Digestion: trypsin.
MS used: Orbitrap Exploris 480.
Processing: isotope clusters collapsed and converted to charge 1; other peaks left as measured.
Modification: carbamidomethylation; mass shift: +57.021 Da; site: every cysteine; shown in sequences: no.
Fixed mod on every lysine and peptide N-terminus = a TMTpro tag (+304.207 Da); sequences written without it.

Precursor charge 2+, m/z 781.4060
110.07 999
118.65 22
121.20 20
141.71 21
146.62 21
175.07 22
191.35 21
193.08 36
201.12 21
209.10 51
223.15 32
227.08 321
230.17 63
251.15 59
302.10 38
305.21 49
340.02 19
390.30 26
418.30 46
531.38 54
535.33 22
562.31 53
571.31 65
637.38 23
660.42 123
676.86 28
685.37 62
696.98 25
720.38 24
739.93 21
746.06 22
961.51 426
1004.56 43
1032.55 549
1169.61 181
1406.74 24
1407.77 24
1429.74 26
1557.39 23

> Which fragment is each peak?
110.07 (imm. H) | 1032.55 (b7) | 961.51 (b6) | 1169.61 (b8) | 660.42 (b3) | 685.37 (b10++) | 251.15 (int(HL)) | 531.38 (b2) | 209.10 (int(AH)) | 305.21 (whole tag) | 418.30 (b1) | 1004.56 (a7) | 302.10 (int(GED)) | 193.08 (y2) | 223.15 (int(HL-CO)) | 390.30 (a1) | 175.07 (y2-H2O) | 201.12 (int(LS))

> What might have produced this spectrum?
1. LLEGEDAHLSSS (0.99)

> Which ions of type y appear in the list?
y2.

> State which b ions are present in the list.
b1, b2, b3, b6, b7, b8 and b10.

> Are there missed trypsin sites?
None present.